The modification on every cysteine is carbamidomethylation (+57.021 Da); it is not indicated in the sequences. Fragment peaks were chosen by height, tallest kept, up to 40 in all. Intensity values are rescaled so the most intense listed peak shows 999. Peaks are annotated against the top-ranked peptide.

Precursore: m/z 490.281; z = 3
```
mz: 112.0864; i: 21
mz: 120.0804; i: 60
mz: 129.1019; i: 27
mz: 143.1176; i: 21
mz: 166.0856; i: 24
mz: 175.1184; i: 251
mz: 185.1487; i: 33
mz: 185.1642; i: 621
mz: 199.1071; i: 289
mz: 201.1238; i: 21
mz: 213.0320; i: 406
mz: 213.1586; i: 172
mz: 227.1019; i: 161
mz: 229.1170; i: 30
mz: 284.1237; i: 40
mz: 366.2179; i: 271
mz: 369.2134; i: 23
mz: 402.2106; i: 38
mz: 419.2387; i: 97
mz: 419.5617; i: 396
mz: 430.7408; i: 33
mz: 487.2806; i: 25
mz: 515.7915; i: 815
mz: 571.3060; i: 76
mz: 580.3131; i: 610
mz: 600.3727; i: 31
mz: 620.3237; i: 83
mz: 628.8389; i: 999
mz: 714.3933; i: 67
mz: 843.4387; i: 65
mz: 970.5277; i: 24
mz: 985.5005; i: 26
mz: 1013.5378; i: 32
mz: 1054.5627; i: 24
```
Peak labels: y1 +R (175.1184) | y3 +PF (419.2387) | y6^2 +GRV (366.2179) | y7^2 +E (430.7408) | y8^2 +I (487.2806) | y9^2 +G (515.7915) | y10^2 +E (580.3131) | y11^2 +P (628.8389) | y11^3 (419.5617) | b2 +LV (213.1586) | y3-17 (402.2106) | y7-17 (843.4387) | y10-18^2 (571.3060) | y11-17^2 (620.3237) | a2 (185.1642) | int(PE-28) (199.1071) | int(PE) (227.1019) | int(PEG) (284.1237) | immonium R-17 (112.0864) | immonium F (120.0804)
Top hit: LVPEGIEGRVPFR
P(correct): 0.99
Calculated mass: 1467.8198 Da | Matched intensity: 87% | Residues whose order the peaks leave open: L1-V2, G8-V10, P11-F12

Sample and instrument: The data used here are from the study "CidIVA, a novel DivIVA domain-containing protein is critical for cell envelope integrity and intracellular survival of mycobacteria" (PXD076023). Experimental condition: organism: Mycobacterium smegmatis; material: cell lysate immunoprecipitate; treatment: anti-FLAG pull-down; time: 12 h growth. Enzymatic digestion was performed using trypsin. Instrument: orbitrap; fragmentation: HCD.